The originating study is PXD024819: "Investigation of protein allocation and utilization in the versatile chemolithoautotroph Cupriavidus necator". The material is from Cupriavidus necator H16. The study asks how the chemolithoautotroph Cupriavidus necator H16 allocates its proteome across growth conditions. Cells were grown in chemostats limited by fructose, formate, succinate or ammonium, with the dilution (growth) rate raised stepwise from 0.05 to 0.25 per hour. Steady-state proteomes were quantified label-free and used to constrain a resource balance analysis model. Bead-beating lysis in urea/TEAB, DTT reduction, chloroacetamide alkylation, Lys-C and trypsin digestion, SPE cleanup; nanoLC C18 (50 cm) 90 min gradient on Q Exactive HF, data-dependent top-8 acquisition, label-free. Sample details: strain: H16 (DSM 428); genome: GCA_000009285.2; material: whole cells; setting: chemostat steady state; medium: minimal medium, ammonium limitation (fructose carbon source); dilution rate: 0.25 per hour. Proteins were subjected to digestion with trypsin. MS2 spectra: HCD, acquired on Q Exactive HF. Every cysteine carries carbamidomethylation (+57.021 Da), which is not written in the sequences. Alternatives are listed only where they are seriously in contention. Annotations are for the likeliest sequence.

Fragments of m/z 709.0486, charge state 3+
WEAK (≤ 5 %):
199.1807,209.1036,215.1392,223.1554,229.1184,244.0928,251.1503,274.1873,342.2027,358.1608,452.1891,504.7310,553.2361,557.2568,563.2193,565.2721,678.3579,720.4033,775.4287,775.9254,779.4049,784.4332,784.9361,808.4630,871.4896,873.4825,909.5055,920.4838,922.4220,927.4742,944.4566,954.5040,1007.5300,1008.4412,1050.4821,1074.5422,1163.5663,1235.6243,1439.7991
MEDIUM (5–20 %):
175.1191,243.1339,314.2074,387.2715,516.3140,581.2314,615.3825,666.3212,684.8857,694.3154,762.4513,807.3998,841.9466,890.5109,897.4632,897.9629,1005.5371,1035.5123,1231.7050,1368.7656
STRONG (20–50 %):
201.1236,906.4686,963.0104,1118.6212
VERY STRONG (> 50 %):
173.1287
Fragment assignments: 175.1191 is y1 +R; 274.1873 is y2 +V; 387.2715 is y3 +L; 516.3140 is y4 +E; 615.3825 is y5 +V; 762.4513 is y6 +F; 890.5109 is y7 +Q; 1005.5371 is y8 +D; 1118.6212 is y9 +L; 1231.7050 is y10 +I; 1368.7656 is y11 +H; 684.8857 is y11²⁺; 1439.7991 is y12 +A; 720.4033 is y12²⁺; 784.4332 is y13²⁺ +Q; 841.9466 is y14²⁺ +D; 906.4686 is y15²⁺ +E; 963.0104 is y16²⁺ +L; 201.1236 is b2 +SL; 314.2074 is b3 +L; 1235.6243 is b11; 873.4825 is y7-NH3; 775.4287 is y13-H2O²⁺; 775.9254 is y13-NH3²⁺; 897.4632 is y15-H2O²⁺; 897.9629 is y15-NH3²⁺; 954.5040 is y16-NH3²⁺; 173.1287 is a2; 209.1036 is internal AH; 215.1392 is internal LE-CO; 223.1554 is internal HI-CO; 229.1184 is internal LD; 243.1339 is internal LE; 244.0928 is internal DQ; 251.1503 is internal HI; 342.2027 is internal ILD; 358.1608 is internal LED; 452.1891 is internal DQAH; 784.9361 is y13²⁺ M+1
Likeliest peptide: SLLEDQAHILDQFVELVR (0.99)
Modified residues: none | Monoisotopic mass: 2124.1215 Da | Precursor error: +1.2 ppm | Cleavages seen: 16 of 17 | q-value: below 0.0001 | From protein: Nuclease SbcCD subunit D (sbcD, Q0K4S8) | Location: 32-49 | Taxon: Cupriavidus necator | Order not fixed by the main ion series: S1-L2